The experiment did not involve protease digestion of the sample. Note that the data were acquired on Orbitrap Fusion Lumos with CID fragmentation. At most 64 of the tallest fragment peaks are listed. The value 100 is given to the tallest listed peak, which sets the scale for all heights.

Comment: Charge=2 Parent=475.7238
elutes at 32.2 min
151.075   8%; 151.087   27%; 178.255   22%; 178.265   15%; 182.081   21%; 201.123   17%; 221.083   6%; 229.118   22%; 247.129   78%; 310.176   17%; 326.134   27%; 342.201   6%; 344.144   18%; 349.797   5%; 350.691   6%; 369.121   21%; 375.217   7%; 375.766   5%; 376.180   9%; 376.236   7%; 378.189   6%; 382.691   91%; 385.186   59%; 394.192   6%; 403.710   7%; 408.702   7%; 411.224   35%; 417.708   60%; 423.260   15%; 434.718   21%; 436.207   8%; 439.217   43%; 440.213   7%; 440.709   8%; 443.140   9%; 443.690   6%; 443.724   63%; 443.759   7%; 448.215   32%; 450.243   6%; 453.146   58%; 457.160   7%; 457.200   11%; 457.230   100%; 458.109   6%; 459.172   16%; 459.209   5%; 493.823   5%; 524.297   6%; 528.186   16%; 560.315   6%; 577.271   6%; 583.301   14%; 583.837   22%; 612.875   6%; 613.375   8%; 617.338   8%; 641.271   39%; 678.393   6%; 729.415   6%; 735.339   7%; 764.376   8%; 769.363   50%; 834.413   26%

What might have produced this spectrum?
#1 ADM(ox)GHLKY [confident, 99%]

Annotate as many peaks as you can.
- y1+, 182.08
- y2+, 310.18
- y3+, 423.26
- y4+, 560.32
- y5+, 617.34
- y6+, 764.38
- y6++, 382.69
- b5+, 528.19
- b6+, 641.27
- b7+, 769.36
- b7++, 385.19
- y6-CH4SO++, 350.69
- b6-CH4SO+, 577.27
- b7-H2O++, 376.18
- prec-CH4SO++, 443.72

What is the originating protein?
Proliferating cell nuclear antigen (PCNA, P12004), residues 242 to 249.

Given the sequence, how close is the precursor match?
Taking 475.7237 as the calculated m/z, the error equals +0.3 ppm.

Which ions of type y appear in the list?
y1, y2, y3, y4, y5 and y6.